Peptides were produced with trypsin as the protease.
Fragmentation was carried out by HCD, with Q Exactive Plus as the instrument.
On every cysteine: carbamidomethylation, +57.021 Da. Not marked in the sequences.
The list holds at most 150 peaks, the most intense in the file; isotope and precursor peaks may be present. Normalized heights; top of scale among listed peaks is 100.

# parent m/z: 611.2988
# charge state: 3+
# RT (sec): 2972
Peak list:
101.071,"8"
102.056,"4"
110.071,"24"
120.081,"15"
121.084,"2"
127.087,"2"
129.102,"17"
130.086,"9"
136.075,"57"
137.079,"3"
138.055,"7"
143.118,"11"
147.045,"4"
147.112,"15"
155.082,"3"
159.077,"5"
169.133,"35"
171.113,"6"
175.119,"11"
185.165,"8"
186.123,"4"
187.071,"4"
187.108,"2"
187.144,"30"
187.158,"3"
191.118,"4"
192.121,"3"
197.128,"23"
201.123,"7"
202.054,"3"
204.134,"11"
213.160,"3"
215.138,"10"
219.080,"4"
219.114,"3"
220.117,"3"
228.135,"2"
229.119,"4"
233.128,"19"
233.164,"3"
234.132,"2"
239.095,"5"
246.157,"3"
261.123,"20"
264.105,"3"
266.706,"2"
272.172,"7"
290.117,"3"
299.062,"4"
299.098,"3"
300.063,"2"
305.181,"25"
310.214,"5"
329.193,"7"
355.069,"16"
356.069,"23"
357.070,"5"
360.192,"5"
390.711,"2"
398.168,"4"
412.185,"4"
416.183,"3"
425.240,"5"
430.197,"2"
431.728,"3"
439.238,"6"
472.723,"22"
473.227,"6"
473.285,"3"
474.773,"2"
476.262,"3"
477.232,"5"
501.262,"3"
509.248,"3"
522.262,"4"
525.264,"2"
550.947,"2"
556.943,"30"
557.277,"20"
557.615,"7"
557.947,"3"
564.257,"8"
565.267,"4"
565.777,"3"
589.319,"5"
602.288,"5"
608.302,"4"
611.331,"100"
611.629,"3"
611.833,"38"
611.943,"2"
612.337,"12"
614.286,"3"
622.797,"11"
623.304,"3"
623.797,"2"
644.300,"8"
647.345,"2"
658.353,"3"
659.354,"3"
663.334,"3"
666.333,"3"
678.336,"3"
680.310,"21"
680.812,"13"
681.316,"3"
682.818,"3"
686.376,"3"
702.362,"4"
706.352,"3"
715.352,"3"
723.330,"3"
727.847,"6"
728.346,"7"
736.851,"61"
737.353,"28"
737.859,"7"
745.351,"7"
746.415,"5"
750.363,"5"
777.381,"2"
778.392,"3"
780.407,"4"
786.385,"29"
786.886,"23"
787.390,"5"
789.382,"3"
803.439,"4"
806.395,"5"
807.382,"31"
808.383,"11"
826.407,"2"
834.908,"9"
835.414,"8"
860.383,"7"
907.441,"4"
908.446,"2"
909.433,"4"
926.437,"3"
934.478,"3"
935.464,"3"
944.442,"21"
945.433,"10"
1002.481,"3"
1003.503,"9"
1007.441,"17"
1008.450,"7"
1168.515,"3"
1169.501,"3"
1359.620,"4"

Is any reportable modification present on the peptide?
Negative.

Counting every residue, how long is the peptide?
The peptide is 18 residues long.

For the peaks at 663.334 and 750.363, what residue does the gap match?
Peak-to-peak difference 87.029; matches serine (S), residue mass 87.032.

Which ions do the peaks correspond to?
736.85 [y15^2]; 136.08 [imm(Y)]; 169.13 [internal-PV-CO]; 807.38 [y9]; 556.94 [y17^3]; 786.39 [y16^2]; 737.35 [y15^2 isotope]; 305.18 [y3]; 110.07 [imm(H)]; 786.89 [y16^2 isotope]; 197.13 [internal-PV]; 472.72 [y10^2]; 944.44 [y10]; 680.31 [y14^2]; 557.28 [y17^3 isotope]; 261.12 [b2]; 233.13 [a2]; 129.10 [y1-H2O]; 147.11 [y1]; 680.81 [y14^2 isotope]; 622.80 [y13^2]; 808.38 [y9 isotope]; 204.13 [y2]; 130.09 [y1-NH3]; 834.91 [y17^2]; 564.26 [y6]; 185.17 [internal-VI-CO]; 835.41 [y17^2 isotope]; 201.12 [internal-ID-CO]; 737.86 [y15^2 2nd isotope]; 728.35 [y15-NH3^2]; 557.62 [y17^3 2nd isotope]; 727.85 [y15-H2O^2]; 473.23 [y10^2 isotope]; 477.23 [y5]; 787.39 [y16^2 2nd isotope]; 360.19 [b3]; 159.08 [internal-TG]; 750.36 [y8]; 310.21 [internal-PVI]; 425.24 [internal-PVID]; 229.12 [internal-ID]; 522.26 [y11^2]; 186.12 [y2-H2O]; 1359.62 [y14]; 678.34 [b13^2]; 789.38 [b7]; 623.30 [y13^2 isotope]; 137.08 [imm(Y) isotope]; 663.33 [y7]; 926.44 [y10-H2O]; 565.78 [y12^2]; 681.32 [y14^2 2nd isotope]; 473.29 [b4]; 213.16 [internal-VI]; 614.29 [y13-NH3^2]; 557.95 [y17^3 3rd isotope]; 234.13 [a2 isotope]; 826.41 [y17-NH3^2]; 187.11 [y2-NH3]; 777.38 [y16-H2O^2]

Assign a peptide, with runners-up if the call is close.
{"YPVIDNSVHGSVSGDTGK": "high"}